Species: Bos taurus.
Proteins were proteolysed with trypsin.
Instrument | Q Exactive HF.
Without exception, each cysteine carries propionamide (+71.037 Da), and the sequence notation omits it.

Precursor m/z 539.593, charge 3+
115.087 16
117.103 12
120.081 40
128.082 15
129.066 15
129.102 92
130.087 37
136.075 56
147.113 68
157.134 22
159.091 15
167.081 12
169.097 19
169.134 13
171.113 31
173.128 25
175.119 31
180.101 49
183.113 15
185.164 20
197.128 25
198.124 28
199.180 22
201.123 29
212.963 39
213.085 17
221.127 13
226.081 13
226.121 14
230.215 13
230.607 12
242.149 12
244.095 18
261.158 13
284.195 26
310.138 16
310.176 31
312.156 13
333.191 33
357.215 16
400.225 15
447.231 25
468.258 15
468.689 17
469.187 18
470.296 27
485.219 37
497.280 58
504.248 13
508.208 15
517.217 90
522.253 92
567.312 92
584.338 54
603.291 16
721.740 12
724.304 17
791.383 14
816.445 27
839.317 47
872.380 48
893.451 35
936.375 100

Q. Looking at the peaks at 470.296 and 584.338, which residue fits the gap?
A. The spacing comes out at 114.042. That corresponds to asparagine (N), residue mass 114.043.

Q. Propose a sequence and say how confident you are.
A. KVEINPPDDM(+15.99)EWK [0.99]

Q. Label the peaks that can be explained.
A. 936.375 is y7, 567.312 is b5-NH3, 129.102 is y1-H2O, 517.217 is y8++, 147.113 is y1, 584.338 is b5, 872.380 is y7-CH4SO, 839.317 is y6, 485.219 is y8-CH4SO++, 130.087 is y1-NH3, 333.191 is y2, 470.296 is b4, 447.231 is b8++, 469.187 is y7++ iso1, 468.689 is y7++, 724.304 is y5, 357.215 is b3, 310.138 is int PPD, 159.091 is W immonium, 508.208 is y8-H2O++

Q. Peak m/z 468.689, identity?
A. m/z 468.689 is labelled y7++, which refers to the last 7 residues (PDDMEWK), charge 2+.

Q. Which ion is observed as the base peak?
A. What appears at m/z 936.375 is y7, namely the last 7 residues (PDDMEWK), charge 1+.

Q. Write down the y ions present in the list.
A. y1, y2, y5, y6, y7 and y8.